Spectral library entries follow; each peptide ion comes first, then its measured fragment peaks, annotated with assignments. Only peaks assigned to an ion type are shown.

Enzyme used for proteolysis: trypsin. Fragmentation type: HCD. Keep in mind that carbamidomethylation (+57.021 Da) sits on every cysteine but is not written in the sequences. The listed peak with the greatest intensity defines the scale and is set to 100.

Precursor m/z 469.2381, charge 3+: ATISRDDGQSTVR
101.071	9	immonium Q
112.087	5	immonium R-17
145.097	36	a2
155.082	4	b2-18
158.092	5	y1-17
173.092	22	b2
175.119	44	y1
201.123	8	int(IS)
375.235	15	y3
462.267	23	y4
472.251	5	int(ISRD)
474.195	17	int(SRDD)
551.765	5	y10-18^2+
560.770	79	y10^2+
573.300	9	y5-17
608.307	18	y11-18^2+
617.312	100	y11^2+
647.347	46	y6
667.838	24	y12^2+
744.363	5	y7-18
762.373	10	y7
877.400	12	y8
Confidence: high

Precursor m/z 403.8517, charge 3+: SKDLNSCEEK
102.055	13	immonium E
129.102	100	y1-18
130.086	30	y1-17
133.043	9	immonium C(cam)
147.113	41	y1
201.123	29	int(DL-28)
202.082	6	int(NS)
216.134	22	b2
229.118	10	int(DL)
248.070	10	int(SC)
258.145	36	y2-18
276.155	34	y2
290.081	9	int(CE)
313.150	12	b3-18
314.158	9	b6-18^2+
323.164	10	b6^2+
326.634	6	y5^2+
331.161	27	b3
377.112	6	int(SCE)
387.187	73	y3-18
416.250	10	a4
419.123	9	int(CEE)
426.234	7	b4-18
444.245	20	b4
541.262	8	b5-17
548.202	12	y4-17
558.288	11	b5
565.229	42	y4
634.250	5	y5-18
645.319	22	b6
652.261	41	y5
748.294	5	y6-18
749.276	9	y6-17
Confidence: high